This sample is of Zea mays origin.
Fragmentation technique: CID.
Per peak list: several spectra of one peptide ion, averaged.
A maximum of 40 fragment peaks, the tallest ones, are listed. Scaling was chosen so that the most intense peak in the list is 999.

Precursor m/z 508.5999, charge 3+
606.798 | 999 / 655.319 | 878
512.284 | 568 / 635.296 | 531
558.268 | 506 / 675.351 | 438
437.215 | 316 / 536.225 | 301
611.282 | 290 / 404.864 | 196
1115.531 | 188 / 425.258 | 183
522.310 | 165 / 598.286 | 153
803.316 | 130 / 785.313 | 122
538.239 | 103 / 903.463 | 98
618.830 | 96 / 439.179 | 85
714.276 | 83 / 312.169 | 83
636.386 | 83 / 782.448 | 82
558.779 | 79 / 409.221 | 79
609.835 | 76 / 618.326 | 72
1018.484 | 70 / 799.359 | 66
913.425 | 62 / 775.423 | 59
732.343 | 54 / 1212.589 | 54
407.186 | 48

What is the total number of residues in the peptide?
Number of residues: 13.

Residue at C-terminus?
Arginine (R).

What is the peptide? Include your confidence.
LTPPPDEVYSLHR
Confidence: firm, 99%

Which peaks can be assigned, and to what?
| m/z | ion |
|---|---|
| 312.169 | y2 |
| 404.864 | y10^3+ |
| 407.186 | internal PPPD |
| 425.258 | y3 |
| 437.215 | y11^3+ |
| 439.179 | internal PPDE |
| 512.284 | y4 |
| 536.225 | internal PPPDE |
| 538.239 | internal PPDEV |
| 558.268 | y9^2+ |
| 558.779 | y9^2+ iso1 |
| 598.286 | y10-17^2+ |
| 606.798 | y10^2+ |
| 635.296 | internal PPPDEV |
| 655.319 | y11^2+ |
| 675.351 | y5 |
| 732.343 | b7-18 |
| 903.463 | y7 |
| 1018.484 | y8 |
| 1115.531 | y9 |
| 1212.589 | b11 |